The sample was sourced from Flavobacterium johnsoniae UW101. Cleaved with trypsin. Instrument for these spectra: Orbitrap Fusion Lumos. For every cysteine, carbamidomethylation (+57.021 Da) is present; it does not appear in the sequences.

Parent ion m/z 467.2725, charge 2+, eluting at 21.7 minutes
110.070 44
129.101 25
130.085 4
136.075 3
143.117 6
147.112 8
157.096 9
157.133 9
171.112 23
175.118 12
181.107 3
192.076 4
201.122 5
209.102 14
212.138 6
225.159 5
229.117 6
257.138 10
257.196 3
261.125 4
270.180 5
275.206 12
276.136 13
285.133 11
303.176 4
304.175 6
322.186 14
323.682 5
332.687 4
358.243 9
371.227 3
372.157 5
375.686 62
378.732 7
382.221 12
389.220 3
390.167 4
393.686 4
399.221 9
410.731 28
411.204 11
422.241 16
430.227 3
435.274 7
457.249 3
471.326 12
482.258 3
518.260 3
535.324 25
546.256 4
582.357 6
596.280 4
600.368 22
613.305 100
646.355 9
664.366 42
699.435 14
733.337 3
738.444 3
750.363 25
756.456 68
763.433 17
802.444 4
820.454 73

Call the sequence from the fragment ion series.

Precursor (2+) at m/z 467.2725: neutral mass 932.530 Da.

y fragments, read from the C-terminus, starting with one water and one proton (19.018):
y1 147.112: +128.094 = K
y2 275.206: +128.094 = K
y3 422.241: +147.035 = M(+15.99)
y4 535.324: +113.083 = L/I
y5 664.366: +129.042 = E
y6 763.433: +99.067 = V
y7 820.454: +57.021 = G
Going from the last y ion to the whole peptide (MH+): 113.08 = L/I

b series | from N-terminus | start H+ (1.007):
b2 171.112: +170.105 = a gap (could be A + V, or G + L/I, in either order)
b3 270.180: +99.068 = V
b4 399.221: +129.041 = E

matched_peptide = IGVEIM(+15.99)KK; calculated_mass = 932.536 Da. The masses do not tell L from I, so that choice is not read from the ladders.

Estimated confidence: very strong, 99%
Peak labels:
mz,ion
147.112,y1 +K
275.206,y2 +K
422.241,y3 +M(+15.99)
535.324,y4 +I
664.366,y5 +E
332.687,y5++
763.433,y6 +V
382.221,y6++
820.454,y7 +G
410.731,y7++
171.112,b2 +IG
270.180,b3 +V
399.221,b4 +E
129.101,y1-H2O
130.085,y1-NH3
257.196,y2-H2O
358.243,y3-CH4SO
471.326,y4-CH4SO
600.368,y5-CH4SO
646.355,y5-H2O
323.682,y5-H2O++
699.435,y6-CH4SO
756.456,y7-CH4SO
802.444,y7-H2O
378.732,y7-CH4SO++
143.117,a2
371.227,a4
435.274,parent-CH4SO++
372.157,internal EIM(+15.99)-H2O
389.220,internal IM(+15.99)K
390.167,internal EIM(+15.99)
518.260,internal EIM(+15.99)K